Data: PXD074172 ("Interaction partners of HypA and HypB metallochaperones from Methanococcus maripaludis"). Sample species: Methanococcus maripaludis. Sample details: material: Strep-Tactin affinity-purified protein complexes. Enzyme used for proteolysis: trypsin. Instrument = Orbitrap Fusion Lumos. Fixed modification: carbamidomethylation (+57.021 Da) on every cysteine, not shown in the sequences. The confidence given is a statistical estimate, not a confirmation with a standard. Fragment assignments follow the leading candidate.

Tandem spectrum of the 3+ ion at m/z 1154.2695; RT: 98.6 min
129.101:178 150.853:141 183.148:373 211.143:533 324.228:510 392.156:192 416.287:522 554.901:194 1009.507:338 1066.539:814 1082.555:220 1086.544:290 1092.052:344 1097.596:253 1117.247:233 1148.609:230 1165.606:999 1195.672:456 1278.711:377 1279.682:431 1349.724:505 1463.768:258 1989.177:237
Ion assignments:
129.101  y1-H2O
183.148  a2
211.143  b2
324.228  b3
416.287  y4
1009.507  y9
1066.539  y10
1092.052  b20^2+
1097.596  b10
1148.609  b21^2+
1165.606  y11
1278.711  y12
1349.724  y13
Leading candidate: IPLLGQ(deam)EM(ox)VVVKLDTDDDLAIVGTEAYEGVIK, 75% / something else, 25%
Observed mass: 3459.787 Da